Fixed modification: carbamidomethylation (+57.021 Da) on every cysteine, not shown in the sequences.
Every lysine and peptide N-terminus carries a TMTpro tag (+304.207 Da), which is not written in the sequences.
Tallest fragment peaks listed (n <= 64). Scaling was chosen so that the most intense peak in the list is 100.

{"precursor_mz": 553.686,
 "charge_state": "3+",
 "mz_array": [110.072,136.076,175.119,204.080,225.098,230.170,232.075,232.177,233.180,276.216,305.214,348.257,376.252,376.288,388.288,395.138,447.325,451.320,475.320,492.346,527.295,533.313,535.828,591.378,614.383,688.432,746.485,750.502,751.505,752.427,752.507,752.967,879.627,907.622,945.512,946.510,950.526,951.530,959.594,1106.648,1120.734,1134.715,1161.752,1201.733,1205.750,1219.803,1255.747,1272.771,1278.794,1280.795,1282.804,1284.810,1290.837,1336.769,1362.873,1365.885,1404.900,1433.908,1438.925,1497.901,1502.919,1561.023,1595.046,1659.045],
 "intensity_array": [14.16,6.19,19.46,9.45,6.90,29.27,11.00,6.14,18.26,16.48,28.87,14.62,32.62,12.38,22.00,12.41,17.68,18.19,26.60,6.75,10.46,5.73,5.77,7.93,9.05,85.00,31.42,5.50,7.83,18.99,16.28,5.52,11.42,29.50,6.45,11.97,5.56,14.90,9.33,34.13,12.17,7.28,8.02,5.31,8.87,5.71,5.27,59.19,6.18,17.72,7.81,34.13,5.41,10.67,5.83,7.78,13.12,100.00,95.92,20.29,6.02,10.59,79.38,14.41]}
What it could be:
1) AVKPGM(ox)K (prob. 90%)
Monoisotopic mass: 1658.0371 Da
Explained intensity: 27%
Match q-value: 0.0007
Protein: Xaa-Pro dipeptidase (PEPD, A0A9F2W7T5)
Taxon: Python bivittatus
Fragment annotation: 451.32 -> y1; 752.43 -> y4; 376.25 -> b1; 475.32 -> b2; 907.62 -> b3; 591.38 -> y3-CH4SO; 688.43 -> y4-CH4SO; 1120.73 -> y5-CH4SO; 1219.80 -> y6-CH4SO; 348.26 -> a1; 447.33 -> a2; 879.63 -> a3; 1659.05 -> p; 305.21 -> cleaved tag

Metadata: The sample under study is from Python bivittatus. The sample: material: heart ventricle tissue; mixed: pooled feeding timepoints (TMT multiplex). Protease used: trypsin. Instrument of acquisition: Q Exactive HF-X. Multiply charged fragments may be listed at their singly charged m/z, since the data were charge-deconvoluted.